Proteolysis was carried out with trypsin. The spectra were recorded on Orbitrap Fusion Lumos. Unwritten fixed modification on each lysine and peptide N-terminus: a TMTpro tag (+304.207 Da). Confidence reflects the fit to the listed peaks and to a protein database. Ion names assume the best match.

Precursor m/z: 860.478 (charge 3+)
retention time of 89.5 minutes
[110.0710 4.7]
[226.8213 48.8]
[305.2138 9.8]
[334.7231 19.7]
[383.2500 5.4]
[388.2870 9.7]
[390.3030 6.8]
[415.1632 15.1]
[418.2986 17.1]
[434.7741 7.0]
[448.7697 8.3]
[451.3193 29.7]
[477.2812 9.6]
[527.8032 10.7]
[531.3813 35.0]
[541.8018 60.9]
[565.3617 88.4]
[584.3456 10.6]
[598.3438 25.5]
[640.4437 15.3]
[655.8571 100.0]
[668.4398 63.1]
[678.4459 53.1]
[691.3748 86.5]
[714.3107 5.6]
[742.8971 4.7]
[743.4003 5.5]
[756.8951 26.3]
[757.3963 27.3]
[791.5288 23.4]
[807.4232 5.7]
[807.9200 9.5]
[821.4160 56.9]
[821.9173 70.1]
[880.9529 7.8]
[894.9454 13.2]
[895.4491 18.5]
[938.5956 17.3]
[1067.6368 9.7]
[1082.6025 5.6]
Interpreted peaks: 110.0710 = imm(H), 305.2138 = intact tag, 334.7231 = b3²⁺, 383.2500 = b4²⁺, 390.3030 = a1, 415.1632 = int(PMGE), 418.2986 = b1, 448.7697 = b5²⁺, 451.3193 = y1, 477.2812 = b6²⁺, 531.3813 = b2, 541.8018 = b7²⁺, 565.3617 = y2, 598.3438 = b8²⁺, 640.4437 = a3, 655.8571 = b9²⁺, 668.4398 = b3, 678.4459 = y3, 691.3748 = b10²⁺, 756.8951 = b11²⁺, 757.3963 = b11²⁺ 13C, 791.5288 = y4, 821.4160 = b12²⁺, 821.9173 = b12²⁺ 13C, 894.9454 = b13²⁺, 895.4491 = b13²⁺ 13C, 938.5956 = y5, 1067.6368 = y6, 1082.6025 = b7
Possible sequences:
1) IIHPMGEIDAMEFLINK - 99%
Mods: only the fixed ones
Chemical formula: C105[13C]14H193N23[15N]4O31S2
Calculated monoisotopic mass: 2578.4148 Da
Intensity explained: 88%
Bonds covered: 16 of 16
Measured neutral mass: 2578.412 Da